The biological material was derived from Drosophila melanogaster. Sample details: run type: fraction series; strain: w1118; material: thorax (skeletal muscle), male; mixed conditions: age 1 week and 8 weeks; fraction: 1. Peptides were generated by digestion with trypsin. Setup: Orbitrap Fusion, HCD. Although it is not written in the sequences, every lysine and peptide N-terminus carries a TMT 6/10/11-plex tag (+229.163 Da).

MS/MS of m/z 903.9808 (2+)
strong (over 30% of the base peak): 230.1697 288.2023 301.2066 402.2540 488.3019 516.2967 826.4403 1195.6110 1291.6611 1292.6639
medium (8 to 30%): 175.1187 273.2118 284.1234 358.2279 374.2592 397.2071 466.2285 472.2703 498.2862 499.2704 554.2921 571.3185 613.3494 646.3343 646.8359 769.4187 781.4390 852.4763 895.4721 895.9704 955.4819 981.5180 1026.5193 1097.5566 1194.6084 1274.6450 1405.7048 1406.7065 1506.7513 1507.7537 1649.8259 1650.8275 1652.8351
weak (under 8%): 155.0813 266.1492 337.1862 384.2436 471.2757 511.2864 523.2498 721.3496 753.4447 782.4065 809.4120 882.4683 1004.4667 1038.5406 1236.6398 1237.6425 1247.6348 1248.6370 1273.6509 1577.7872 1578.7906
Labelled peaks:
175.1187  y1
288.2023  y2
571.3185  y5
769.4187  y7
826.4403  y8
955.4819  y9
1026.5193  y10
1097.5566  y11
1194.6084  y12
1291.6611  y13
646.3343  y13++
1405.7048  y14
1506.7513  y15
301.2066  b1
402.2540  b2
516.2967  b3
613.3494  b4
781.4390  b6
852.4763  b7
981.5180  b8
1038.5406  b9
1236.6398  b11
554.2921  y5-NH3
809.4120  y8-NH3
1273.6509  y13-H2O
1274.6450  y13-NH3
384.2436  b2-H2O
498.2862  b3-H2O
499.2704  b3-NH3
273.2118  a1
374.2592  a2
488.3019  a3
753.4447  a6
895.4721  parent-NH3++
155.0813  internal GP
266.1492  internal PPA
284.1234  internal EGP
337.1862  internal PPAA
397.2071  internal PGEL
466.2285  internal PPAAE
523.2498  internal PPAAEG
230.1697  whole tag
646.8359  y13++ iso1
895.9704  parent-NH3++ iso1
1195.6110  y12 iso1
1237.6425  b11 iso1
1292.6639  y13 iso1
1406.7065  y14 iso1
1507.7537  y15 iso1
Call: ATNPPAAEGPTPGELR (confidence 99%)
Elemental formula: C75[13C]4H128N21[15N]O26
Calculated mass: 1805.9475 Da
Precursor mass error: -0.2 ppm
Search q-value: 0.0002